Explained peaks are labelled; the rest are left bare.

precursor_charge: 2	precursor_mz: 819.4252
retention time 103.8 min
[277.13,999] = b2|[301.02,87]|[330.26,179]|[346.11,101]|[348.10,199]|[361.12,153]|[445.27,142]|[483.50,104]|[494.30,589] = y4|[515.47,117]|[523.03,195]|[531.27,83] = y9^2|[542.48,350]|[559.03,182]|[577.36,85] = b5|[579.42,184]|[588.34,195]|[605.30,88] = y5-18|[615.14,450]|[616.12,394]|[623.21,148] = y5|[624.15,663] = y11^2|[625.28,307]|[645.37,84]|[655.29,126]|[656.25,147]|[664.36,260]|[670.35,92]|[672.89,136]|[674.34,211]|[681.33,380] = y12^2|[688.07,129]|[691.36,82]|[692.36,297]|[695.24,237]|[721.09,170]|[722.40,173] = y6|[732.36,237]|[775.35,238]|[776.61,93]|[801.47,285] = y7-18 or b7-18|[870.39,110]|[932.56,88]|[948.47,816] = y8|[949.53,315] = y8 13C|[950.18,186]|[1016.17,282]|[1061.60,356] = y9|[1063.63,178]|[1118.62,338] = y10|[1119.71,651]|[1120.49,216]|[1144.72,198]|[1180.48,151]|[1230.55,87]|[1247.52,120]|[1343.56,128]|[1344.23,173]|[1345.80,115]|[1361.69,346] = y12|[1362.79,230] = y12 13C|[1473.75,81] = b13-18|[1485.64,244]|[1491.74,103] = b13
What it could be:
- YLDQGLEPVESFLK: 98%
Modified residues: none | Chemical formula: C76H116N16O24 | Theoretical neutral mass: 1636.8348 Da | Precursor mass error: +0.6 ppm | Matched intensity: 41% | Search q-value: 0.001 | Taxon: Bacillus subtilis | Peptide ends: one end was not made by the enzyme

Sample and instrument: The biological source of the sample is Bacillus subtilis subsp. subtilis str. 168. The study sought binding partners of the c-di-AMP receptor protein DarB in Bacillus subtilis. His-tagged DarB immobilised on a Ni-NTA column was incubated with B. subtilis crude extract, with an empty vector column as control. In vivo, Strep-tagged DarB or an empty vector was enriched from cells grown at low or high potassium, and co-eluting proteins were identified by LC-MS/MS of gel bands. The sample: strain: 168; material: affinity pull-down eluate; extract: SDS-PAGE gel band, in-gel trypsin digest. Peptides were produced with trypsin as the protease. Fragmentation technique: CID. Fragment masses are of low resolution, good to about 0.5 m/z.